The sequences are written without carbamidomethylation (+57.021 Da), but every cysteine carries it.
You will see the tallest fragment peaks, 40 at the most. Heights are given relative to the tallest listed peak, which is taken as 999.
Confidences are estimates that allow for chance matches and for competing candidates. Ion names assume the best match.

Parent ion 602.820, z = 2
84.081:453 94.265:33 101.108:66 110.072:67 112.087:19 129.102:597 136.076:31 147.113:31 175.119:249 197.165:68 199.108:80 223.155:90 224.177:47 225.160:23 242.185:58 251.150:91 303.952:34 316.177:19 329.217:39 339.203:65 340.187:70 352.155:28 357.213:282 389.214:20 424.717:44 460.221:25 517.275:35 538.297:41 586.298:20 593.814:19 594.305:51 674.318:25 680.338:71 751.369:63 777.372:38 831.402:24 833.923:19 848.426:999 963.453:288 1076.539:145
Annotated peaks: 175.119 y1+ +R | 389.214 y3+ +VD | 517.275 y4+ +Q | 680.338 y5+ +Y | 751.369 y6+ +A | 848.426 y7+ +P | 424.717 y7++ | 963.453 y8+ +D | 1076.539 y9+ +L | 242.185 b2+ +KL | 357.213 b3+ +D | 831.402 y7-NH3+ | 224.177 b2-H2O+ | 225.160 b2-NH3+ | 339.203 b3-H2O+ | 340.187 b3-NH3+ | 101.108 a1+ | 329.217 a3+ | 593.814 parent-H2O++ | 594.305 parent-NH3++ | 460.221 PAYQ internal | 674.318 PAYQVD internal | 84.081 K-NH3 immonium | 112.087 R-NH3 immonium | 136.076 Y immonium
Putative peptide: KLDPAYQVDR (prob. 99%)
Theoretical neutral mass: 1203.6248 Da
Matched intensity: 72%
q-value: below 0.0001
Organism: Mus musculus
Observed mass: 1203.625 Da
Order not fixed by the main ion series: V8-D9

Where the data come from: Taxonomy: Mus musculus. The enzyme used for digestion was trypsin. Setup: Q Exactive HF, HCD.